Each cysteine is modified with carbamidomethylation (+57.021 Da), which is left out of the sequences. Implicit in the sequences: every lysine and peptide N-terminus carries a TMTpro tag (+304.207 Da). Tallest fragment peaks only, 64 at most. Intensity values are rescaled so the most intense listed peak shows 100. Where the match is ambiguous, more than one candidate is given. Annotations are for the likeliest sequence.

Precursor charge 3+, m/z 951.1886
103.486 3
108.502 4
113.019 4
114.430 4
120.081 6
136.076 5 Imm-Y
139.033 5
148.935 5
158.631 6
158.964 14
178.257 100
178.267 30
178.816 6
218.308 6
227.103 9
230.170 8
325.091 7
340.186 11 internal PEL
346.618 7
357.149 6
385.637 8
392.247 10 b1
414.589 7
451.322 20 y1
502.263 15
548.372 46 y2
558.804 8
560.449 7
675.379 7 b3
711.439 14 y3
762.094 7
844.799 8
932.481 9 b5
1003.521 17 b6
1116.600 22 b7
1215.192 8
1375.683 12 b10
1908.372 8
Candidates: {"SPWEQAIGSDPELLEALYPK": "90%"}
Theoretical neutral mass: 2850.5301 Da; Matched intensity: 36%; Bonds covered: 9 of 19; Protein: Myozenin-2 (Myoz2, Q9JJW5); Position in protein: 150-169; Organism: Mus musculus

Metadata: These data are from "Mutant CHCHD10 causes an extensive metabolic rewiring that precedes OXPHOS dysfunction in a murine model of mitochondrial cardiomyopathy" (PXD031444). Source species: Mus musculus. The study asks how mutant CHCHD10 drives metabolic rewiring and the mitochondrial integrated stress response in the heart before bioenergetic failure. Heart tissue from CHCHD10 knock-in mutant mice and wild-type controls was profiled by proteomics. Sample details: material: heart. Protease: trypsin. Spectra from Orbitrap Fusion Lumos, fragmentation method HCD.